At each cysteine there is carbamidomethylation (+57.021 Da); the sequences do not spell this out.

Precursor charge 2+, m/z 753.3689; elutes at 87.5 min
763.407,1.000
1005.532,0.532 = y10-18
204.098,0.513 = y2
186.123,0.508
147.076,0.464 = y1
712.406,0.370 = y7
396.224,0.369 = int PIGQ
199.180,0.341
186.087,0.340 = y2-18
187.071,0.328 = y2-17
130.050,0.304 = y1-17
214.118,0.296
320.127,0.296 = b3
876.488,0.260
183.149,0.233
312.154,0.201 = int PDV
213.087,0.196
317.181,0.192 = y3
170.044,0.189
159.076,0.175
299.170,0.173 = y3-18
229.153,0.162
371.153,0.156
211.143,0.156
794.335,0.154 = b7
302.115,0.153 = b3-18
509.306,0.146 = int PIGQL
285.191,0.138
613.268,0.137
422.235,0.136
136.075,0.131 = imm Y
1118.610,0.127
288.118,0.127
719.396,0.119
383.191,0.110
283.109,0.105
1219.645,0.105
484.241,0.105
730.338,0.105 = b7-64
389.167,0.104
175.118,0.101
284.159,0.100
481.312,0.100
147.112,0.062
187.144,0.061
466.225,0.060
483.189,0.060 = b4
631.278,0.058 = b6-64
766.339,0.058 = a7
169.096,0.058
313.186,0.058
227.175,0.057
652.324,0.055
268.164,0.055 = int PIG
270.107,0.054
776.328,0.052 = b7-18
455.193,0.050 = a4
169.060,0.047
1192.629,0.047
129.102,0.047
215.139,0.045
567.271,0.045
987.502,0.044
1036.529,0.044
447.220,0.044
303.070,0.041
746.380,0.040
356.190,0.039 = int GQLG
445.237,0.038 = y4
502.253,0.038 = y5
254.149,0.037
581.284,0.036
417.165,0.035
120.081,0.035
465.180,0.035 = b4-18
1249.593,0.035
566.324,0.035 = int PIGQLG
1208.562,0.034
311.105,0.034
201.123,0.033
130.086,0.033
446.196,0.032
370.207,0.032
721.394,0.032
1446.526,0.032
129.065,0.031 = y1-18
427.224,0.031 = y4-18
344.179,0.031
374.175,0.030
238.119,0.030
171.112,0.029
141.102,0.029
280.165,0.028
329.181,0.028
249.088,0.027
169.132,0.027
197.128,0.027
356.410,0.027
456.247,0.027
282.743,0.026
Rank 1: ATM[Oxidation]YPDVPIGQLGQ
Estimated confidence: 0.99
Could also be: none close
Mods: oxidation on M3; Formula: C66H104N16O22S; Bonds covered: 8 of 13; Specificity: one end was not made by the enzyme; Order not fixed by the main ion series: A1-M3, P5-V7, P8-I9

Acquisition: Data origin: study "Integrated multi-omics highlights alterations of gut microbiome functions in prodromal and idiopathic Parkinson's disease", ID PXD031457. Sample details: organism: human gut metagenome; material: feces. The peptides come from proteins digested with trypsin. Spectra from Q Exactive HF.